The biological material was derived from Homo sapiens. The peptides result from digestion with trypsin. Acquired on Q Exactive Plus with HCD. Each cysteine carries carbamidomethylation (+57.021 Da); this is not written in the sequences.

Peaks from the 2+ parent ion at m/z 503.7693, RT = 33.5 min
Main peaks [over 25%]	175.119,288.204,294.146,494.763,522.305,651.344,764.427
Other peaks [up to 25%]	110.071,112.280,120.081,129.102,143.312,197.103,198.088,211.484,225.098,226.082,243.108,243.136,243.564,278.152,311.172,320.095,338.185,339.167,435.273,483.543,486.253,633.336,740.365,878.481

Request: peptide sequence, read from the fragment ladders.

The 2+ precursor at m/z 503.7693 corresponds to a neutral mass of 1005.524 Da.

The y ladder begins at 19.018 (water plus a proton) and is read from the C-terminus:
y1 175.119: +156.101 = R
y2 288.204: +113.085 = L/I
y3 435.273: +147.069 = F
y4 522.305: +87.032 = S
y5 651.344: +129.039 = E
y6 764.427: +113.083 = L/I
y7 878.481: +114.054 = N
Subtract the last y ion from the whole peptide (MH+): 128.05 = Q

QNLESFIR matches; calculated mass 1005.524 Da. Note that the steps do not separate L from I.

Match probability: 0.99
Annotated peaks: 120.081: imm. F; 175.119: y1; 225.098: b2-H2O; 226.082: b2-NH3; 243.108: b2; 243.136: internal LE; 288.204: y2; 338.185: b3-H2O; 339.167: b3-NH3; 435.273: y3; 494.763: precursor-H2O(2+); 522.305: y4; 633.336: y5-H2O; 651.344: y5; 764.427: y6; 878.481: y7